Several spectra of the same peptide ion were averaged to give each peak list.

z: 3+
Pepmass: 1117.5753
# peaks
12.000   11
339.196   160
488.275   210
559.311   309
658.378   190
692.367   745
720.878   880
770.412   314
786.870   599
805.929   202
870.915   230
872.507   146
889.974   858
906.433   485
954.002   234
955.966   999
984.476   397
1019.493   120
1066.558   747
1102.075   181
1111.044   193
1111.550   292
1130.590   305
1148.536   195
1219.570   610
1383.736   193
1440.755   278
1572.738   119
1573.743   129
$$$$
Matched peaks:
339.196  internal PAAV
488.275  y4
559.311  y5
658.378  y6
692.367  y13++
720.878  y14++
770.412  y15++
786.870  b14++
805.929  y16++
870.915  b16++
872.507  y8
889.974  y18++
906.433  b17++
954.002  y19++
955.966  b18++
984.476  b19++
1019.493  b9
1066.558  y21++
1102.075  y22++
1111.044  b22++
1111.550  precursor-H2O+++
1130.590  y10
1148.536  b10
1219.570  b11
1383.736  y13
1440.755  y14
1572.738  b14
1573.743  b14 13C
Candidate sequences:
#1 AIISDFKEDEAPQQPAAVGPGVEETLVAALER: 90%
Mods: none; Chemical formula: C147H236N38O51; Share of listed intensity explained: 100%

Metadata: Source species: Zea mays. Fragmentation = CID.